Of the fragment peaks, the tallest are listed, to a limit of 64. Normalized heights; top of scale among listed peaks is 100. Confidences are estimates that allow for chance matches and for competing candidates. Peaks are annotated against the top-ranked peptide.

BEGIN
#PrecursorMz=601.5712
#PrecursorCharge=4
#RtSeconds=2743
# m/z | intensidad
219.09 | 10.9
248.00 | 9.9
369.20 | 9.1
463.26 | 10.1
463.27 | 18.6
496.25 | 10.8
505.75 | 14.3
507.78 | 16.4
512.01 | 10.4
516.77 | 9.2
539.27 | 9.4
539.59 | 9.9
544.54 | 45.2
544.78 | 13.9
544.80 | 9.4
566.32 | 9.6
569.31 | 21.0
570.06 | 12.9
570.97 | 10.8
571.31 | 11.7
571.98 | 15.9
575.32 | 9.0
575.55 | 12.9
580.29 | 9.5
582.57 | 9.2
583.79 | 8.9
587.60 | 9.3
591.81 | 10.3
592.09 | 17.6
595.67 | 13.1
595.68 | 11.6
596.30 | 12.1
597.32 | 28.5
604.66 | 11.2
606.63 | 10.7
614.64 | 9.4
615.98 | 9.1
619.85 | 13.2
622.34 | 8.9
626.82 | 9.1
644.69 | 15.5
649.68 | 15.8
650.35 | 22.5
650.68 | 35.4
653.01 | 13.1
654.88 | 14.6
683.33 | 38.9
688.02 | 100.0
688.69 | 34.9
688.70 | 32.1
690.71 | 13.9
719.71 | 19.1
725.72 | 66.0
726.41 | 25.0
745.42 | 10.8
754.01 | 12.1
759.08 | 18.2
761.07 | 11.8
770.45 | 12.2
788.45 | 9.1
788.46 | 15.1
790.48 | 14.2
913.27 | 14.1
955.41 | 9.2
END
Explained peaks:
788.46 → y7
463.27 → y8++
654.88 → y13++
570.97 → y16+++
649.68 → y18+++
688.02 → y19+++
725.72 → y20+++
544.54 → y20++++
569.31 → y21++++
583.79 → b10++
683.33 → b13++
539.27 → b15+++
770.45 → y7-H2O
575.32 → y11-NH3++
597.32 → precursor-NH3++++
Top hit: (ac)-SVIDHVRDMAAAGLHSNVRLLS (90%)
Modified residues: acetylation on the N-terminus | Monoisotopic mass: 2402.2489 Da | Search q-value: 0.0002 | Protein: Anaphase-promoting complex subunit 7 (Anapc7, Q9WVM3) | Location: 2-23 | Neutral mass: 2402.256 Da | Stretches of unproven order: H5-V6, R7-M9, A11-G13, S16-S22

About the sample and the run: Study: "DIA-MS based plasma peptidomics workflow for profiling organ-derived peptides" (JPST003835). Biological source: Mus musculus. These are peptides measured without any protease digest. Instrument of acquisition: timsTOF HT.